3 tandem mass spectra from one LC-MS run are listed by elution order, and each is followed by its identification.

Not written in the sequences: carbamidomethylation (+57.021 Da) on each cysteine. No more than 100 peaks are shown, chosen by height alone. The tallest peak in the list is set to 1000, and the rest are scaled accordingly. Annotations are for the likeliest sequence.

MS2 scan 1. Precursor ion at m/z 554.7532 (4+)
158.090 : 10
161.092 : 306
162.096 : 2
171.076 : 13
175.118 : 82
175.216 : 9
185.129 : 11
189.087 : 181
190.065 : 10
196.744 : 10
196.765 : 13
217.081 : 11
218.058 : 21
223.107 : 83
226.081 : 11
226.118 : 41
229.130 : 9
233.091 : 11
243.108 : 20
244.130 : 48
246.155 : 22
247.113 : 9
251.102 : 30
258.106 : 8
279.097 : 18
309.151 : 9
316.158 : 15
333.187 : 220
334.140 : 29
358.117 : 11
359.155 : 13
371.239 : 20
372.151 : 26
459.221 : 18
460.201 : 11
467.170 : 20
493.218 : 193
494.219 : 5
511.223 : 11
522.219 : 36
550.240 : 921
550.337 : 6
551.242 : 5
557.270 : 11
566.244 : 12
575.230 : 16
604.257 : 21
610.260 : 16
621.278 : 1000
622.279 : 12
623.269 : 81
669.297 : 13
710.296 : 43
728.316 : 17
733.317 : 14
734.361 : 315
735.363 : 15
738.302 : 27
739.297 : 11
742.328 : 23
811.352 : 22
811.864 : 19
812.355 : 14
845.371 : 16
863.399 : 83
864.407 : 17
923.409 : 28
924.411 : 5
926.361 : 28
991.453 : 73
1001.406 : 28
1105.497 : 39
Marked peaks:
* 175.12 = y1
* 246.16 = y2
* 333.19 = y3
* 493.22 = y4
* 247.11 = y4(2+)
* 550.24 = y5
* 621.28 = y6
* 734.36 = y7
* 863.40 = y8
* 991.45 = y9
* 1105.50 = y10
* 189.09 = b2
* 467.17 = b4
* 710.30 = b6
* 811.35 = b7
* 926.36 = b8
* 158.09 = y1-NH3
* 229.13 = y2-NH3
* 316.16 = y3-NH3
* 604.26 = y6-NH3
* 171.08 = b2-H2O
* 334.14 = b3-H2O
* 733.32 = b13-NH3(2+)
* 161.09 = a2
* 185.13 = LA internal
* 190.07 = GC-CO internal
* 217.08 = DT internal
* 218.06 = GC internal
* 223.11 = SY-CO internal
* 233.09 = SY-H2O internal
* 243.11 = NQ internal
* 244.13 = DK internal
* 251.10 = SY internal
* 258.11 = QE internal
* 279.10 = YD internal
* 359.16 = DKD internal
* 372.15 = NQE internal
* 460.20 = DKDT internal
* 494.22 = SYDK internal
* 522.22 = YDKD internal
* 162.10 = a2+i
* 551.24 = y5+i
* 622.28 = y6+i
* 735.36 = y7+i
* 812.36 = b7+i
* 864.41 = y8+i
Proposed peptide: TSYDKDTDGKNQELAGCSAR (99%)
Error: +1.2 ppm; Bonds covered: 15 of 19; Residues the ladder does not order: T1-S2, Y3-D4, K5-D6, G9-K10

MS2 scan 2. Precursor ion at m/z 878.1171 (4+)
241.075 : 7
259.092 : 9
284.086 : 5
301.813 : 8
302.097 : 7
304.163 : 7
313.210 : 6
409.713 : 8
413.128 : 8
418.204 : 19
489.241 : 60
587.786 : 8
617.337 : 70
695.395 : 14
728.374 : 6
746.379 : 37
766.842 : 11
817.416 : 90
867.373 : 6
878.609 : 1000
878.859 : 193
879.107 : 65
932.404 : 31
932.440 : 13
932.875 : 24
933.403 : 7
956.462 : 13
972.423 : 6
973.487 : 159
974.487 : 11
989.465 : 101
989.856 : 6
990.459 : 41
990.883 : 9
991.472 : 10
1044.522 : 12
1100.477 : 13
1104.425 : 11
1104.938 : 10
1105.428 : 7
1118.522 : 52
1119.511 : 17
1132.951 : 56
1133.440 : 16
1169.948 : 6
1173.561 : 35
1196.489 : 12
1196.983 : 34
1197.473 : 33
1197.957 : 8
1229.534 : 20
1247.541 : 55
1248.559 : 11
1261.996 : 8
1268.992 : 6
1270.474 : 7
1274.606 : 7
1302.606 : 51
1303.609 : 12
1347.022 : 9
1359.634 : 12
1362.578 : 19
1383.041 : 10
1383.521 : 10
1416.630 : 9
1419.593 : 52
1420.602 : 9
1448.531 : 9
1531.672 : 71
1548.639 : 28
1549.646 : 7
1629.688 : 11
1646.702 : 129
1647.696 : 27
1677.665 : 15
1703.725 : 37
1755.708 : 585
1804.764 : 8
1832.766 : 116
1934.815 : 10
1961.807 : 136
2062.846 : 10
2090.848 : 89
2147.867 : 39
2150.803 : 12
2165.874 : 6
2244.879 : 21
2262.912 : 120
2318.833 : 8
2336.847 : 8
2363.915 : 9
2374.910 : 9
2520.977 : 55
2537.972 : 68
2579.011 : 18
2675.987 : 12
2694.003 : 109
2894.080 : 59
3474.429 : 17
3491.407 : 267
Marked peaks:
* 304.16 = y2
* 418.20 = y3
* 489.24 = y4
* 617.34 = y5
* 746.38 = y6
* 817.42 = y7
* 932.44 = y8
* 989.47 = y9
* 1247.54 = y11
* 1362.58 = y12
* 1419.59 = y13
* 1548.64 = y14
* 1677.67 = y15
* 2150.80 = y20
* 1104.43 = y21(2+)
* 1268.99 = y24(2+)
* 313.21 = b2
* 695.40 = b6
* 973.49 = b8
* 1044.52 = b9
* 1173.56 = b10
* 1302.61 = b11
* 1359.63 = b12
* 1531.67 = b14
* 1646.70 = b15
* 1703.73 = b16
* 1832.77 = b17
* 1961.81 = b18
* 2090.85 = b19
* 2147.87 = b20
* 2262.91 = b21
* 2520.98 = b23
* 1347.02 = b25(2+)
* 728.37 = y6-H2O
* 1229.53 = y11-H2O
* 956.46 = b8-NH3
* 1629.69 = b15-NH3
* 2244.88 = b21-H2O
* 2374.91 = b22-NH3
* 2675.99 = b25-NH3
* 1274.61 = a11
* 1804.76 = a17
* 2062.85 = a19
* 259.09 = EE internal
* 284.09 = DGE-H2O internal
* 302.10 = DGE internal
* 974.49 = b8+i
* 1303.61 = b11+i
* 1420.60 = y13+i
* 1549.65 = y14+i
* 1647.70 = b15+i
Proposed peptide: RRPGVEYDAEEGGDDGEEEGDEEGDAEKANER (99%)
Error: +0.6 ppm; Bonds covered: 23 of 31; Residues the ladder does not order: P3-E6, Y7-D8, G13-D14, E31-R32

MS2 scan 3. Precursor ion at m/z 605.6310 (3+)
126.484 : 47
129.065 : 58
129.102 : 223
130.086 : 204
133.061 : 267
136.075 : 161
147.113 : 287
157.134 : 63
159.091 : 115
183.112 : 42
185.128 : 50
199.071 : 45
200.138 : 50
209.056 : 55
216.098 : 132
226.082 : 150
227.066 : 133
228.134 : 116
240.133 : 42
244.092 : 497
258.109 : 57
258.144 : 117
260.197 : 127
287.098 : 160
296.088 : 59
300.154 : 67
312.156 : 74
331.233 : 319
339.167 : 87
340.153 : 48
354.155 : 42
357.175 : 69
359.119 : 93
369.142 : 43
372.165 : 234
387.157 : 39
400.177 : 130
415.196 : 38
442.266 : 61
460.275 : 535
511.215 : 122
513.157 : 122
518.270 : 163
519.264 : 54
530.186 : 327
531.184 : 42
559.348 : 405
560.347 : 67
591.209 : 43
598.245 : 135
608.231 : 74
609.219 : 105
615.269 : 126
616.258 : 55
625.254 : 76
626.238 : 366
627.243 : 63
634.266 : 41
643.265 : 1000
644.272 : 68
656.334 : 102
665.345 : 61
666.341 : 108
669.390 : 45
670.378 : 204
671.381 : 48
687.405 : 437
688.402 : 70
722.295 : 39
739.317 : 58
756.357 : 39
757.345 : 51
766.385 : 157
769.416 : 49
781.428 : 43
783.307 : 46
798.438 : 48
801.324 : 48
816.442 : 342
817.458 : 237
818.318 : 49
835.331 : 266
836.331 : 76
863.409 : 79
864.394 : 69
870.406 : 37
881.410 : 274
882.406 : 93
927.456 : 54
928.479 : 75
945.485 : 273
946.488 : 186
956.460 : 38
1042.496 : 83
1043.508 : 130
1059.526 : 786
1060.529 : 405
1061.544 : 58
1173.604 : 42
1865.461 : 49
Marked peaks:
* 147.11 = y1
* 260.20 = y2
* 331.23 = y3
* 460.28 = y4
* 559.35 = y5
* 687.41 = y6
* 816.44 = y7
* 945.49 = y8
* 1059.53 = y9
* 244.09 = b2
* 359.12 = b3
* 530.19 = b5
* 643.27 = b6
* 756.36 = b7
* 870.41 = b8
* 129.10 = y1-H2O
* 130.09 = y1-NH3
* 442.27 = y4-H2O
* 669.39 = y6-H2O
* 670.38 = y6-NH3
* 798.44 = y7-H2O
* 928.48 = y8-NH3
* 1042.50 = y9-NH3
* 226.08 = b2-H2O
* 227.07 = b2-NH3
* 513.16 = b5-NH3
* 625.25 = b6-H2O
* 626.24 = b6-NH3
* 739.32 = b7-NH3
* 216.10 = a2
* 615.27 = a6
* 157.13 = AL-CO internal
* 185.13 = AL internal
* 200.14 = NL-CO internal
* 228.13 = NL internal
* 258.11 = EQ internal
* 287.10 = DGN internal
* 300.15 = VEA internal
* 339.17 = LNE-H2O internal
* 357.18 = LNE internal
* 560.35 = y5+i
* 627.24 = b6-NH3+i
* 644.27 = b6+i
* 671.38 = y6-NH3+i
* 688.40 = y6+i
* 946.49 = y8+i
* 1060.53 = y9+i
Proposed peptide: DQDGNLLNEEQVEALK (99%)
Error: +1.0 ppm; Bonds covered: 13 of 15; Residues the ladder does not order: D1-Q2, G4-N5
Probably mixed in: SFHFDSNVDTFGWQK, 3+, precursor 605.61. Ions: b3 372.17, y4 518.27, y6 766.39, b7 835.33, y7 881.41

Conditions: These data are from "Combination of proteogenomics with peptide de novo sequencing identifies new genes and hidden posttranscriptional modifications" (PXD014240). Species of origin: Sordaria macrospora. Cleavage enzyme: trypsin.